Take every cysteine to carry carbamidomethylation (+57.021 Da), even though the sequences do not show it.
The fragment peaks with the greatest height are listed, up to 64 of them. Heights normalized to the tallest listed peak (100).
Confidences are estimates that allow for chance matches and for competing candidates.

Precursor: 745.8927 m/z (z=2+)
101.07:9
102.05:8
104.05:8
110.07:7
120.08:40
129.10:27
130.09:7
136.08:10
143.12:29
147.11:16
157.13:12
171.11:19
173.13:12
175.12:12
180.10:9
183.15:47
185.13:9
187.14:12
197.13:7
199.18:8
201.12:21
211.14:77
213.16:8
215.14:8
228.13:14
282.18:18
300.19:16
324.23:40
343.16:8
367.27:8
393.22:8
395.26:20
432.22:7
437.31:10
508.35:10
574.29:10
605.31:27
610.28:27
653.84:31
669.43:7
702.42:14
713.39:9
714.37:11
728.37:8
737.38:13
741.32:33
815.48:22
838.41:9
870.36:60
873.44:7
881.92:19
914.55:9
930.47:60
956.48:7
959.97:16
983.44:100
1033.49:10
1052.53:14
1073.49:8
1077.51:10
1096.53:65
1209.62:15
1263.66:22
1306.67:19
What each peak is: y8 (983.44) | internal PL (211.14) | y9 (1096.53) | y7 (870.36) | internal PL-CO (183.15) | internal PLI (324.23) | F immonium (120.08) | y6 (741.32) | y11²⁺ (653.84) | y10²⁺ (605.31) | y5 (610.28) | b4 (395.26) | y11 (1306.67) | b3 (282.18) | y10 (1209.62) | precursor-NH3²⁺ (737.38) | a2 (157.13) | y1 (175.12) | b5 (508.35) | internal PLII (437.31) | b2 (185.13) | y3 (393.22) | E immonium (102.05) | M immonium (104.05)
Assignment: IAPLIIEMGCFAR, near certain
Modifications: only the fixed ones; Monoisotopic mass: 1489.7785 Da; Intensity explained: 57%; Bonds covered: 9 of 12; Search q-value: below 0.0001

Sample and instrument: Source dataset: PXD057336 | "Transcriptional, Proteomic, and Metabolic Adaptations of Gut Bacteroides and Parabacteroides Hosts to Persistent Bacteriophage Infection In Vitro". The peptides come from proteins digested with trypsin. Mass spectrometer: Orbitrap Exploris 480. Fragmentation method: HCD.